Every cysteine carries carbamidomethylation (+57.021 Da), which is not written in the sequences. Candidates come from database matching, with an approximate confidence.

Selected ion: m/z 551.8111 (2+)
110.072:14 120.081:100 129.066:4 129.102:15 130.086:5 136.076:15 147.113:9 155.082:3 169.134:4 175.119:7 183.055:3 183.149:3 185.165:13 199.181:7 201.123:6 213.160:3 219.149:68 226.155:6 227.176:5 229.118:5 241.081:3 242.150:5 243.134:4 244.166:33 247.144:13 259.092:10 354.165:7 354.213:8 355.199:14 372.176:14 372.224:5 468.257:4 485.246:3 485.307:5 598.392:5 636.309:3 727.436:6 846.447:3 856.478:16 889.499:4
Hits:
#1 FVEELLQPK (prob. 99%)
Modified residues: none
Formula: C52H83N11O15
Monoisotopic mass: 1101.6070 Da
Precursor error: +0.6 ppm
Backbone bonds with an ion: 7 of 8
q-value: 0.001
Observed mass: 1101.608 Da
Specificity: one end was not made by the enzyme
Residues whose order the peaks leave open: F1-V2
Explained peaks: immonium F (120.081), y1-H2O (129.102), y1-NH3 (130.086), y1 (147.113), internal LL-CO (199.181), internal VE-CO (201.123), a2 (219.149), y2-H2O (226.155), internal LL (227.176), internal VE (229.118), internal EE-H2O (241.081), internal LQ (242.150), internal EL (243.134), y2 (244.166), b2 (247.144), internal EE (259.092), internal EEL-H2O (354.165), y3-H2O (354.213), y3-NH3 (355.199), internal EEL (372.176), y3 (372.224), y4 (485.307), y5 (598.392), y6 (727.436), y7 (856.478)

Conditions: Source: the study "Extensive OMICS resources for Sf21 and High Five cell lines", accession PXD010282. Species in the dataset: Spodoptera frugiperda and Trichoplusia ni. Conditions of this sample: strain: Sf21; material: cells; extract: tryptic peptides, high pH reversed-phase prefractionated; method: MaxQuant Andromeda peak list, HCD FTMS. Proteins were cut into peptides with trypsin. Processing: isotope clusters collapsed and converted to charge 1; other peaks left as measured.